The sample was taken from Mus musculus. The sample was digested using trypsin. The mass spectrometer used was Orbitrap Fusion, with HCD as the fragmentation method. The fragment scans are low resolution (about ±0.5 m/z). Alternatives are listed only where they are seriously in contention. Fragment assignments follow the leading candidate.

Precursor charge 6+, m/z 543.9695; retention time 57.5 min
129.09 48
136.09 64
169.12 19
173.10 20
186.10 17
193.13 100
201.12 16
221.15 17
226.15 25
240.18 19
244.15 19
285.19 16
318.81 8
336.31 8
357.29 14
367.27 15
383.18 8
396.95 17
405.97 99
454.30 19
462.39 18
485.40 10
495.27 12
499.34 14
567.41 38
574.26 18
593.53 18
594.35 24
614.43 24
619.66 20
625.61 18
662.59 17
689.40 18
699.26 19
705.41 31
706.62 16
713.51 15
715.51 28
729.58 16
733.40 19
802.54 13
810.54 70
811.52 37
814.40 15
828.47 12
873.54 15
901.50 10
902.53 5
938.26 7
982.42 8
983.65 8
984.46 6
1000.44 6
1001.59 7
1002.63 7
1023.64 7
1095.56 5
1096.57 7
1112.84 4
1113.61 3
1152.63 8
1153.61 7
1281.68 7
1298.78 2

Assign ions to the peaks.
244.15 (y(2)), 357.29 (y(3)), 485.40 (y(4)), 614.43 (y(5)), 713.51 (y(6)), 810.54 (y(7)), 405.97 (y(7)^2), 462.39 (y(8)^2), 221.15 (b(2)), 715.51 (b(6)), 814.40 (b(7)), 982.42 (b(9)), 1095.56 (b(10)), 699.26 (b(19)^3), 129.09 (y(1)-H2O), 226.15 (y(2)-H2O), 193.13 (a(2)), 136.09 (imm Y), 811.52 (y(7) isotope)

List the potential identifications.
GYEEVHVPALKPKPFGSEEQLLPVEKLPK
ID confidence: confident

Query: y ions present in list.
y2, y3, y4, y5, y6, y7 and y8.

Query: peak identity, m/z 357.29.
m/z 357.29 = y(3); the last 3 residues (LPK), charge 1+.

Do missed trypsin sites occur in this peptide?
Missed after K26; count 1.

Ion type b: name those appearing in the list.
b2, b6, b7, b9, b10 and b19.